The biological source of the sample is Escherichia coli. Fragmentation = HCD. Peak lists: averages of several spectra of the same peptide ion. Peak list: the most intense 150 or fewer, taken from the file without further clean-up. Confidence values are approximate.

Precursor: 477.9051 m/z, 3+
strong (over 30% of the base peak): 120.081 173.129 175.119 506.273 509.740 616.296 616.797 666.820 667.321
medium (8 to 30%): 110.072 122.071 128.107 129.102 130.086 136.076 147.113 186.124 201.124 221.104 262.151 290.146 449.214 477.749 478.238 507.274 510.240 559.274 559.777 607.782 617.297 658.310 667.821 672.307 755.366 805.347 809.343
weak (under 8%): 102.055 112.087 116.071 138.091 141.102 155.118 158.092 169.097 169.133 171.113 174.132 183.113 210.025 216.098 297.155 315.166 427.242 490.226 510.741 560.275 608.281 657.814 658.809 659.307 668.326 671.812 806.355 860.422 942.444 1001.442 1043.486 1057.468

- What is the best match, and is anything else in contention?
  VTNVGRPSMAEDR
How sure: 99%

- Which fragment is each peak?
  175.119,y1 +R
290.146,y2 +D
490.226,y4 +AE
805.347,y7 +PSM
509.740,y9++ +GR
559.274,y10++ +V
616.296,y11++ +N
666.820,y12++ +T
201.124,b2 +VT
315.166,b3 +N
158.092,y1-NH3
1001.442,y9-NH3
607.782,y11-NH3++
657.814,y12-H2O++
658.310,y12-NH3++
183.113,b2-H2O
297.155,b3-H2O
173.129,a2
216.098,int. TN
427.242,int. NVGR
102.055,E immonium
112.087,R-NH3 immonium
174.132,a2 iso1
510.240,y9++ iso1
510.741,y9++ iso2
559.777,y10++ iso1
560.275,y10++ iso2
608.281,y11-NH3++ iso1
616.797,y11++ iso1
617.297,y11++ iso2
658.809,y12-NH3++ iso1
659.307,y12-NH3++ iso2
667.321,y12++ iso1
667.821,y12++ iso2
668.326,y12++ iso3
806.355,y7 iso1

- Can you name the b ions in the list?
  b2 and b3.

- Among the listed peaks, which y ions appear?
  y1, y2, y4, y7, y9, y10, y11 and y12.

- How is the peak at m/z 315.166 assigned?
  That's b3 at m/z 315.166, in other words the first 3 residues (VTN), charge 1+.